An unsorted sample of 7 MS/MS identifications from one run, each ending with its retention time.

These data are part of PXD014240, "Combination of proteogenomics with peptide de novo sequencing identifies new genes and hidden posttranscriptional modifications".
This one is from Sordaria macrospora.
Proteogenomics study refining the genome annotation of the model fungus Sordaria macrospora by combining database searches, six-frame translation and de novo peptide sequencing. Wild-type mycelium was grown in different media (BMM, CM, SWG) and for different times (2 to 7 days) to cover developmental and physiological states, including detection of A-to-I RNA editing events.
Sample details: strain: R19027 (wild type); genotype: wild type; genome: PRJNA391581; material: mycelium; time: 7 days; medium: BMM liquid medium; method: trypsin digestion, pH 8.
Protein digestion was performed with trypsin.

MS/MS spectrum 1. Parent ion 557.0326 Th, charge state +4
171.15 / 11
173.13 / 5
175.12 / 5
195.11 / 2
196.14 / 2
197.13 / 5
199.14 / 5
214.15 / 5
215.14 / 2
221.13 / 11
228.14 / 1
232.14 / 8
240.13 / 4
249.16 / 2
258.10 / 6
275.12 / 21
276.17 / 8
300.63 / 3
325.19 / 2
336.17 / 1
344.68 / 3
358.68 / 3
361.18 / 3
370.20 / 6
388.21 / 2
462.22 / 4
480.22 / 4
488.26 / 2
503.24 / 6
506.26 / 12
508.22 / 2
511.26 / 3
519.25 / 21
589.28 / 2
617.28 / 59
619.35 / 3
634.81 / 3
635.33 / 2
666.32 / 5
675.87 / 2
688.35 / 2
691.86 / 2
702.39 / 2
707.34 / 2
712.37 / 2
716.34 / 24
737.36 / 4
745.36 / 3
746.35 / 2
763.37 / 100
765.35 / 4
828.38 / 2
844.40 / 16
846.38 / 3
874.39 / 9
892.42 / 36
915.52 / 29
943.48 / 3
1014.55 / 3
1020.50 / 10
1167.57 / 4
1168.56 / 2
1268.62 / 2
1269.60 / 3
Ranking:
1. HHIDNVQITFKEPFGTEGR (confident, 99%)
Identified fragments:
| m/z | ion |
|---|---|
| 175.12 | y1 |
| 197.13 | IT-H2O internal |
| 215.14 | IT internal |
| 228.14 | VQ internal |
| 232.14 | y2 |
| 275.12 | b2 |
| 276.17 | FK internal |
| 300.63 | b5-NH3^2 |
| 358.68 | b6^2 |
| 361.18 | y3 |
| 370.20 | b3-H2O |
| 388.21 | b3 |
| 462.22 | y4 |
| 480.22 | HIDN internal |
| 488.26 | b12^3 |
| 503.24 | b4 |
| 506.26 | TFKE internal |
| 519.25 | y5 |
| 589.28 | a5 |
| 617.28 | b5 |
| 634.81 | y11^2 |
| 666.32 | y6 |
| 688.35 | a6 |
| 716.34 | b6 |
| 745.36 | y7-H2O |
| 746.35 | y7-NH3 |
| 763.37 | y7 |
| 844.40 | b7 |
| 874.39 | y8-H2O |
| 892.42 | y8 |
| 1020.50 | y9 |
| 1167.57 | y10 |
| 1268.62 | y11 |
Retention time: 43.1 min

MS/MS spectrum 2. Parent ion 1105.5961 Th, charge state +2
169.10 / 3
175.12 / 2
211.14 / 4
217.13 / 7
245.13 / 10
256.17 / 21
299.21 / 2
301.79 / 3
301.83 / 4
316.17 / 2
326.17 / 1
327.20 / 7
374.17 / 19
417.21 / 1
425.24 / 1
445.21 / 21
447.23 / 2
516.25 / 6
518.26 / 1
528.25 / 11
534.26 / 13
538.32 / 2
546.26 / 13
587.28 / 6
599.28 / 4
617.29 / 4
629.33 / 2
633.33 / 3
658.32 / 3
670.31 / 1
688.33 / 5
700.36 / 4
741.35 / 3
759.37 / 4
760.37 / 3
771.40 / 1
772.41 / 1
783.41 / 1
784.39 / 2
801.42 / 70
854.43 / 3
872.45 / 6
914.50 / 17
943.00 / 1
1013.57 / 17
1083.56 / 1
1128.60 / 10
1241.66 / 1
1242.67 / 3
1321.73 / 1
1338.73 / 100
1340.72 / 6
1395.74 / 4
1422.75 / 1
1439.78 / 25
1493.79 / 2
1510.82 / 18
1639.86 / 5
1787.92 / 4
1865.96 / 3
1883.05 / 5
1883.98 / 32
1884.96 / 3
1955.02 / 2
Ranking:
1. AAIAPFEATPLDVIPAVSSNAR (confident, 99%)
Identified fragments:
| m/z | ion |
|---|---|
| 169.10 | AP internal |
| 175.12 | y1 |
| 211.14 | PL internal |
| 217.13 | PF-CO internal |
| 245.13 | PF internal |
| 256.17 | b3 |
| 299.21 | a4 |
| 316.17 | APF internal |
| 326.17 | PLD internal |
| 327.20 | b4 |
| 374.17 | PFE internal |
| 425.24 | PLDV internal |
| 445.21 | APFE internal |
| 447.23 | y4 |
| 534.26 | y5 |
| 538.32 | PLDVI internal |
| 546.26 | PFEAT internal |
| 633.33 | y6 |
| 700.36 | b7 |
| 771.40 | b8 |
| 783.41 | y8-H2O |
| 784.39 | y8-NH3 |
| 801.42 | y8 |
| 854.43 | b9-H2O |
| 872.45 | b9 |
| 914.50 | y9 |
| 1013.57 | y10 |
| 1128.60 | y11 |
| 1338.73 | y13 |
| 1422.75 | y14-NH3 |
| 1439.78 | y14 |
| 1493.79 | y15-NH3 |
| 1510.82 | y15 |
| 1639.86 | y16 |
| 1865.96 | y18-H2O |
| 1883.98 | y18 |
| 1955.02 | y19 |
Retention time: 89.0 min

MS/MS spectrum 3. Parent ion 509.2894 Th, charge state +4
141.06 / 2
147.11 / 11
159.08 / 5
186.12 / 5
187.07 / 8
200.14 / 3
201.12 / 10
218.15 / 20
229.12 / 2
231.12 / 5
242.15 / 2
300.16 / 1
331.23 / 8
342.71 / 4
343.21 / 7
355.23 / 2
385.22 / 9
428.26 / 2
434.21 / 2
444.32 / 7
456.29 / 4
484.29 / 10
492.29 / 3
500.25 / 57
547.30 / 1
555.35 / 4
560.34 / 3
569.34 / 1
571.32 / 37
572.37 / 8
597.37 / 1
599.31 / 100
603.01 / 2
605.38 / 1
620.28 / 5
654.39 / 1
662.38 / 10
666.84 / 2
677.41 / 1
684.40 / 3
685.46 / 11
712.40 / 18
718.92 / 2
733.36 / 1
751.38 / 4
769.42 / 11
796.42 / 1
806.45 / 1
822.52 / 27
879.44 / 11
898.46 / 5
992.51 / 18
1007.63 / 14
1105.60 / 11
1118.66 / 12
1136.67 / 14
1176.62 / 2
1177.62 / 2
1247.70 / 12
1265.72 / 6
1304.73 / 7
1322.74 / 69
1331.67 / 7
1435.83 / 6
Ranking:
1. DIRDVLGEEGKHIQIIAK (confident, 99%)
Identified fragments:
| m/z | ion |
|---|---|
| 147.11 | y1 |
| 159.08 | GE-CO internal |
| 186.12 | GK internal |
| 187.07 | GE internal |
| 200.14 | y2-H2O |
| 201.12 | a2 |
| 218.15 | y2 |
| 229.12 | b2 |
| 242.15 | IQ internal |
| 300.16 | b5^2 |
| 331.23 | y3 |
| 355.23 | IQI internal |
| 385.22 | b3 |
| 444.32 | y4 |
| 484.29 | IRDV internal |
| 492.29 | HIQI internal |
| 500.25 | b4 |
| 555.35 | y5-NH3 |
| 571.32 | a5 |
| 572.37 | y5 |
| 599.31 | b5 |
| 684.40 | a6 |
| 685.46 | y6 |
| 712.40 | b6 |
| 769.42 | b7 |
| 822.52 | y7 |
| 898.46 | b8 |
| 1007.63 | y9 |
| 1118.66 | y10-H2O |
| 1136.67 | y10 |
| 1247.70 | y11-H2O |
| 1265.72 | y11 |
| 1304.73 | y12-H2O |
| 1322.74 | y12 |
| 1331.67 | b12-H2O |
| 1435.83 | y13 |
Retention time: 53.0 min

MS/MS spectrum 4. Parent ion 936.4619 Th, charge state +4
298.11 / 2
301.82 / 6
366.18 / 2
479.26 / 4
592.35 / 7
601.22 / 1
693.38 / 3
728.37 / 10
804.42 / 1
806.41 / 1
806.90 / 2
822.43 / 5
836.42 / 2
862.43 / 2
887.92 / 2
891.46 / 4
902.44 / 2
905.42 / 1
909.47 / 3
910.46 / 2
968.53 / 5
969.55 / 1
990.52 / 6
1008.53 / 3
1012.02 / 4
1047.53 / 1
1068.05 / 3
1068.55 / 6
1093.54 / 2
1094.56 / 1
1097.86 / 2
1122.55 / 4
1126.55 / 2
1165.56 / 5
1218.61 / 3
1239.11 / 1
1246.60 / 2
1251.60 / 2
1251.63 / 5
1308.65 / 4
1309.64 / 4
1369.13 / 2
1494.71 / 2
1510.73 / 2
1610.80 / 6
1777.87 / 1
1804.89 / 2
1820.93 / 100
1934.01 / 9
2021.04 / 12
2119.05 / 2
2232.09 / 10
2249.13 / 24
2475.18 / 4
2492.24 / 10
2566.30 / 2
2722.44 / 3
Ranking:
1. HLDILTESVNEGWNNSIPLTSTRPQPDYSVGFR (probable, 90%)
Identified fragments:
| m/z | ion |
|---|---|
| 366.18 | b3 |
| 479.26 | b4 |
| 592.35 | b5 |
| 693.38 | b6 |
| 728.37 | y6 |
| 804.42 | b7-H2O |
| 822.43 | b7 |
| 862.43 | y15^2 |
| 891.46 | b8-H2O |
| 902.44 | y16-NH3^2 |
| 905.42 | b16^2 |
| 909.47 | b8 |
| 990.52 | b9-H2O |
| 1008.53 | b9 |
| 1068.05 | y19^2 |
| 1068.55 | y19^2 13C |
| 1126.55 | y30^3 |
| 1165.56 | y10 |
| 1246.60 | y22^2 |
| 1251.63 | b11 |
| 1308.65 | b12 |
| 1309.64 | b12 13C |
| 1494.71 | b13 |
| 1610.80 | y14 |
| 1820.93 | y16 |
| 1934.01 | y17 |
| 2021.04 | y18 |
| 2232.09 | y20-NH3 |
| 2249.13 | y20 |
| 2475.18 | y22-NH3 |
| 2492.24 | y22 |
Retention time: 77.9 min

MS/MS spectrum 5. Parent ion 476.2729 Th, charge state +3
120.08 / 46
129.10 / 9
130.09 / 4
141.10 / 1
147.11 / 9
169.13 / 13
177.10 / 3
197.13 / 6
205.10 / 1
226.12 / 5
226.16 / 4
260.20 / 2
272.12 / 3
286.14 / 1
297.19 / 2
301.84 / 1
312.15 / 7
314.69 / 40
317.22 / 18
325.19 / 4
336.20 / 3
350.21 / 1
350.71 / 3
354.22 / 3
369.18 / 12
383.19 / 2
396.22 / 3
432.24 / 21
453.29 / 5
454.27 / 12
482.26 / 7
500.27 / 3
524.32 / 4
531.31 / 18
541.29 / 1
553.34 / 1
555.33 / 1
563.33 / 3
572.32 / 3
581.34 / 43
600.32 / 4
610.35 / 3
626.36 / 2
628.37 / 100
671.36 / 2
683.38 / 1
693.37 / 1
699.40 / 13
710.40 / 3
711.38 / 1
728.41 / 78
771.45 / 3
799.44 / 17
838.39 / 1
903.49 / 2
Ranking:
1. KPQVAGFAPVDGLK (confident, 99%)
Identified fragments:
| m/z | ion |
|---|---|
| 120.08 | imm. F |
| 129.10 | y1-H2O |
| 130.09 | y1-NH3 |
| 147.11 | y1 |
| 169.13 | PV-CO internal |
| 177.10 | GF-CO internal |
| 197.13 | PV internal |
| 205.10 | GF internal |
| 226.12 | PQ internal |
| 226.16 | b2 |
| 260.20 | y2 |
| 272.12 | VDG internal |
| 286.14 | DGL internal |
| 312.15 | PVD internal |
| 314.69 | y6^2 |
| 317.22 | y3 |
| 325.19 | PQV internal |
| 336.20 | b3-H2O |
| 350.21 | y7^2 |
| 354.22 | b3 |
| 369.18 | PVDG internal |
| 383.19 | APVD internal |
| 396.22 | PQVA internal |
| 432.24 | y4 |
| 482.26 | PVDGL internal |
| 524.32 | b5 |
| 531.31 | y5 |
| 553.34 | a6 |
| 563.33 | b6-H2O |
| 581.34 | b6 |
| 600.32 | PQVAGF internal |
| 610.35 | y6-H2O |
| 628.37 | y6 |
| 699.40 | y7 |
| 710.40 | b7-H2O |
| 711.38 | b7-NH3 |
| 728.41 | b7 |
| 771.45 | a8 |
| 799.44 | b8 |
| 903.49 | y9 |
Retention time: 39.5 min

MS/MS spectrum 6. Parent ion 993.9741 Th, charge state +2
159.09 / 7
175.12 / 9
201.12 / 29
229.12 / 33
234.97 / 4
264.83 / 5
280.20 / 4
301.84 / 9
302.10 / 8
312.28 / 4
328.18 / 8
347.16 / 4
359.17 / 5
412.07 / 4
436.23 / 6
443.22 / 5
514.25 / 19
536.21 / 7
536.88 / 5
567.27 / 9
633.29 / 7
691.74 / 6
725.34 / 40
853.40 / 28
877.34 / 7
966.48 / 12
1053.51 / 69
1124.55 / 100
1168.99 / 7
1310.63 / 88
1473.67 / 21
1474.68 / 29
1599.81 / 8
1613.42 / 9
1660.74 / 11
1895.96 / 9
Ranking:
1. DLVDAYWASLQSAMNFR (confident, 99%)
Identified fragments:
| m/z | ion |
|---|---|
| 159.09 | imm. W |
| 175.12 | y1 |
| 201.12 | a2 |
| 229.12 | b2 |
| 328.18 | b3 |
| 436.23 | y3 |
| 443.22 | b4 |
| 514.25 | b5 |
| 536.21 | DAYW internal |
| 567.27 | y4 |
| 725.34 | y6 |
| 853.40 | y7 |
| 966.48 | y8 |
| 1053.51 | y9 |
| 1124.55 | y10 |
| 1310.63 | y11 |
| 1473.67 | y12 |
| 1474.68 | y12 13C |
Retention time: 112.7 min

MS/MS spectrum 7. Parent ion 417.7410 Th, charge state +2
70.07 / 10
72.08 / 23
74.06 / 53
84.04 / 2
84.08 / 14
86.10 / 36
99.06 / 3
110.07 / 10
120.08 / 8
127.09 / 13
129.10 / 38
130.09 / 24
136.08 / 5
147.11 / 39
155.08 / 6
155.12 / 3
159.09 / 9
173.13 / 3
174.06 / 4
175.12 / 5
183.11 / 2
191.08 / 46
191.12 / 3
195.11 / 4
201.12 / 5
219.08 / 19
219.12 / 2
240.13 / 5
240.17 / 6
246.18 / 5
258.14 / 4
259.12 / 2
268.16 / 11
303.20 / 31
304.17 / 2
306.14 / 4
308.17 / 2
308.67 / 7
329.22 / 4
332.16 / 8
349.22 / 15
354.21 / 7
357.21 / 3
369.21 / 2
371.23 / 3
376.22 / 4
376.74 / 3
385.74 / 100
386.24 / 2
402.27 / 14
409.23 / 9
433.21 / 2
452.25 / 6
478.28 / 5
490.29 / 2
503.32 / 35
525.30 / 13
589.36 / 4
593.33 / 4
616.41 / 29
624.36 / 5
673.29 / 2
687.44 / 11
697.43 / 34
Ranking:
1. M(ox)ALTVGVK (confident, 99%)
Identified fragments:
| m/z | ion |
|---|---|
| 72.08 | imm. V |
| 74.06 | imm. T |
| 84.08 | imm. K-NH3 |
| 86.10 | imm. L/I |
| 129.10 | y1-H2O |
| 130.09 | y1-NH3 |
| 147.11 | y1 |
| 155.08 | b2-CH4SO |
| 173.13 | TV-CO internal |
| 183.11 | TV-H2O internal |
| 191.08 | a2 |
| 201.12 | TV internal |
| 219.08 | b2 |
| 240.13 | TVG-H2O internal |
| 246.18 | y2 |
| 258.14 | TVG internal |
| 268.16 | b3-CH4SO |
| 303.20 | y3 |
| 304.17 | a3 |
| 332.16 | b3 |
| 357.21 | TVGV internal |
| 369.21 | b4-CH4SO |
| 371.23 | LTVG internal |
| 385.74 | precursor-CH4SO^2 |
| 402.27 | y4 |
| 409.23 | precursor-NH3^2 |
| 433.21 | b4 |
| 503.32 | y5 |
| 525.30 | b6-CH4SO |
| 616.41 | y6 |
| 687.44 | y7 |
Retention time: 21.4 min